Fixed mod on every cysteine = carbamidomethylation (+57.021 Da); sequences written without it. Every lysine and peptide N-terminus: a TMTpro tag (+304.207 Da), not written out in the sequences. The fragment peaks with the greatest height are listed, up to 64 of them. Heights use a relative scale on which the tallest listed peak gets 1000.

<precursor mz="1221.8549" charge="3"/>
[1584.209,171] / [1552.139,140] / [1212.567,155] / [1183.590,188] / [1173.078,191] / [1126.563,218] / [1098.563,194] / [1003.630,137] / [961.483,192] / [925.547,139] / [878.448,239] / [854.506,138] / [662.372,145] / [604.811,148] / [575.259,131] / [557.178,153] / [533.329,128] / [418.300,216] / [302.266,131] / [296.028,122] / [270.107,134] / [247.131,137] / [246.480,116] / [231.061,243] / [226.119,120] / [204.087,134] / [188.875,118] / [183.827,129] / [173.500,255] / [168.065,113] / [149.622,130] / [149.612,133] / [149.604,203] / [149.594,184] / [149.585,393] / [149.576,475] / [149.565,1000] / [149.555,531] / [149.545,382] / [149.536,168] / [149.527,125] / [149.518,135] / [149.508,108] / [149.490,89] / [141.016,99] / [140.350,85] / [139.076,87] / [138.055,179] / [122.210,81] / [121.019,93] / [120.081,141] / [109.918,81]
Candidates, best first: {"IN[Deamidated]ETDTFGPGDDDEIQFDDIGDDDEDIDDI": 0.60}
Peaks accounted for:
[1584.209,171] (unassigned) / [1552.139,140] (unassigned) / [1212.567,155] (unassigned) / [1183.590,188] (b8) / [1173.078,191] (unassigned) / [1126.563,218] (b7) / [1098.563,194] (unassigned) / [1003.630,137] (unassigned) / [961.483,192] (b6-H2O) / [925.547,139] (unassigned) / [878.448,239] (b5) / [854.506,138] (unassigned) / [662.372,145] (b3) / [604.811,148] (unassigned) / [575.259,131] (unassigned) / [557.178,153] (unassigned) / [533.329,128] (b2) / [418.300,216] (b1) / [302.266,131] (unassigned) / [296.028,122] (unassigned) / [270.107,134] (unassigned) / [247.131,137] (y2) / [246.480,116] (unassigned) / [231.061,243] (unassigned) / [226.119,120] (unassigned) / [204.087,134] (unassigned) / [188.875,118] (unassigned) / [183.827,129] (unassigned) / [173.500,255] (unassigned) / [168.065,113] (unassigned) / [149.622,130] (unassigned) / [149.612,133] (unassigned) / [149.604,203] (unassigned) / [149.594,184] (unassigned) / [149.585,393] (unassigned) / [149.576,475] (unassigned) / [149.565,1000] (unassigned) / [149.555,531] (unassigned) / [149.545,382] (unassigned) / [149.536,168] (unassigned) / [149.527,125] (unassigned) / [149.518,135] (unassigned) / [149.508,108] (unassigned) / [149.490,89] (unassigned) / [141.016,99] (unassigned) / [140.350,85] (unassigned) / [139.076,87] (unassigned) / [138.055,179] (unassigned) / [122.210,81] (unassigned) / [121.019,93] (unassigned) / [120.081,141] (F immonium) / [109.918,81] (unassigned)

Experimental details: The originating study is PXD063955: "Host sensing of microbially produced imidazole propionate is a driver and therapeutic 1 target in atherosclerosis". The sample material stems from Mus musculus. Protease: trypsin. Fragmentation: HCD; instrument: Orbitrap Fusion.